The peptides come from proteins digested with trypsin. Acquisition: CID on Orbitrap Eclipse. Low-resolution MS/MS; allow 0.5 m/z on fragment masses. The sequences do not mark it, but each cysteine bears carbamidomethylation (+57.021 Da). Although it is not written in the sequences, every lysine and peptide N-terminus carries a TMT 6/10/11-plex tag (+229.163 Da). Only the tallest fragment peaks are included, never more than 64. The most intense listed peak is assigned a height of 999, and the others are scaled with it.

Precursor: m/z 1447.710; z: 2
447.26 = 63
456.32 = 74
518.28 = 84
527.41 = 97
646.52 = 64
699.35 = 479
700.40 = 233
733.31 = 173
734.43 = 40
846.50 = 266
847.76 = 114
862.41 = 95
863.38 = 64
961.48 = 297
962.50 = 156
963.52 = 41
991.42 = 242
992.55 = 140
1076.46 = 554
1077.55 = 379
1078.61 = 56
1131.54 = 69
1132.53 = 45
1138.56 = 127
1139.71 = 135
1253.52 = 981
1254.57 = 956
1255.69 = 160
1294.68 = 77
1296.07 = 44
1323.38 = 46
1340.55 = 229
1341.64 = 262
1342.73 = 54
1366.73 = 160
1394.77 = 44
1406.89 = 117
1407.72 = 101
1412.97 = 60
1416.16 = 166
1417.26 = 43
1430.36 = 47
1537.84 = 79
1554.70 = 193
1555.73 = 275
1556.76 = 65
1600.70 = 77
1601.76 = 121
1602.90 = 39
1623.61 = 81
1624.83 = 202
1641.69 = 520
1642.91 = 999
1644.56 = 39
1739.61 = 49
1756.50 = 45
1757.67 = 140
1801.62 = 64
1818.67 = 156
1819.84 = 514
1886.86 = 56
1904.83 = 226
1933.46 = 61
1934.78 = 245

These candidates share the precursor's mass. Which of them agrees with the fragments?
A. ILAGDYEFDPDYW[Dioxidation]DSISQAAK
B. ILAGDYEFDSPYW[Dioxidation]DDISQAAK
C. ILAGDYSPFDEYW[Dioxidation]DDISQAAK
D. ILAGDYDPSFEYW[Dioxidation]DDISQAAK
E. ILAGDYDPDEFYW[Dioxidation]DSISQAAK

Option B, ILAGDYEFDSPYW[Dioxidation]DDISQAAK.

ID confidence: probable, 90%
Explained peaks: 447.26 y2; 456.32 b2; 518.28 y3; 527.41 b3; 699.35 b5; 700.40 b5 isotope; 733.31 y5; 734.43 y5 isotope; 846.50 y6; 862.41 b6; 863.38 b6 isotope; 961.48 y7; 962.50 y7 isotope; 991.42 b7; 992.55 b7 isotope; 1076.46 y8; 1077.55 y8 isotope; 1138.56 b8; 1253.52 b9; 1254.57 b9 isotope; 1294.68 y9; 1340.55 b10; 1554.70 y11; 1600.70 b12; 1623.61 y12-H2O; 1641.69 y12; 1739.61 y13-NH3; 1818.67 b13; 1886.86 y14-NH3